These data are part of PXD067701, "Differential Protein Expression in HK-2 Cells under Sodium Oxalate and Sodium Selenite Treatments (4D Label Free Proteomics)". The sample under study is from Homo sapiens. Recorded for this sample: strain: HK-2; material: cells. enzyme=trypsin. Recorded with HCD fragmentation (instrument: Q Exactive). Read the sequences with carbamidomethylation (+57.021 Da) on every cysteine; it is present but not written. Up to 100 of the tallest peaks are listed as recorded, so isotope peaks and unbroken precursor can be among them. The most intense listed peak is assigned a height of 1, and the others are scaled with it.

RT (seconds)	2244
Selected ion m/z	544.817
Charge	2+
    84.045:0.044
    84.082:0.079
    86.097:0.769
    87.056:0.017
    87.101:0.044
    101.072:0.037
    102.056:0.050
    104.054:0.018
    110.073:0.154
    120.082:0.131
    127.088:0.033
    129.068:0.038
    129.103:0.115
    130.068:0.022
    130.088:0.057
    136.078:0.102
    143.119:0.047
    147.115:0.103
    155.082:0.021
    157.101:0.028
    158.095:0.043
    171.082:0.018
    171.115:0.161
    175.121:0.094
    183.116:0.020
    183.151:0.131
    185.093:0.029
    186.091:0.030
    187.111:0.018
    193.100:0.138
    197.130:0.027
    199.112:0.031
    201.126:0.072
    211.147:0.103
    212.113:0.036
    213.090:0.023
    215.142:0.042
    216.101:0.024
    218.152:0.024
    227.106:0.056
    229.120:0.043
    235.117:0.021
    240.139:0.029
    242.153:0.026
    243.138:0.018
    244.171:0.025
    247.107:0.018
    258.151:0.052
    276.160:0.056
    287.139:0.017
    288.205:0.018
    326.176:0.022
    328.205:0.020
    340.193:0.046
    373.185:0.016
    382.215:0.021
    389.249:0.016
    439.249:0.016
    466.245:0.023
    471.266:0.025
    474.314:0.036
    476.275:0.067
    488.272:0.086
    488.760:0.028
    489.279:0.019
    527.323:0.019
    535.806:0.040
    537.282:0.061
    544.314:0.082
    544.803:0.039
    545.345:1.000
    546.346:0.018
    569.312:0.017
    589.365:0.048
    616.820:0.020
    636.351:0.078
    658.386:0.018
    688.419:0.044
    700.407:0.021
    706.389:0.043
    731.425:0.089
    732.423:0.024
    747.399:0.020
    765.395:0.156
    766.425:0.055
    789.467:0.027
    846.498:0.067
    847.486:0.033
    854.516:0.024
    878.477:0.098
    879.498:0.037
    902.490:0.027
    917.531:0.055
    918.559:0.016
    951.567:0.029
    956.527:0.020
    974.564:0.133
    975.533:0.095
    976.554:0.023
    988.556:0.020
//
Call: LPLEVAYQR - 0.99
Mods: none; Calculated monoisotopic mass: 1087.6026 Da; Bonds covered: 7 of 8; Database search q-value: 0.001; Organism: Homo sapiens; Neutral mass: 1087.619 Da
Fragment matches: 175.12 [y1]; 466.25 [y3]; 537.28 [y4]; 636.35 [y5]; 765.40 [y6]; 878.48 [y7]; 975.53 [y8]; 488.27 [y8 2+]; 211.15 [b2]; 158.10 [y1-NH3]; 183.15 [a2]; 535.81 [p-H2O 2+]; 84.05 [immonium E-H2O]; 86.10 [immonium L/I]; 101.07 [immonium Q]; 102.06 [immonium E]; 136.08 [immonium Y]; 87.10 [immonium L/I 13C]